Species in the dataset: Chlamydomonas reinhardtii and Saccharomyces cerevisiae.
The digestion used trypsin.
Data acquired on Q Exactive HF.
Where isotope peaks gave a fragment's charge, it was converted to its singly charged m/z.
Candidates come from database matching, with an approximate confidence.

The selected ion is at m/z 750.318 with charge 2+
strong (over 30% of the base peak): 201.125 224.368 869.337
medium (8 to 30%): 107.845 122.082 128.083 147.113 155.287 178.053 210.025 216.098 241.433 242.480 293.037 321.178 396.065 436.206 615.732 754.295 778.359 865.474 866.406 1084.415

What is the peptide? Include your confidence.
  LSTNTNDSC(+57.02)ADSSK [0.99]

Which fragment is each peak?
| m/z | ion |
|---|---|
| 147.11 | y1 |
| 201.13 | b2 |
| 321.18 | y3 |
| 436.21 | y4 |
| 754.30 | y7 |
| 869.34 | y8 |
| 1084.42 | y10 |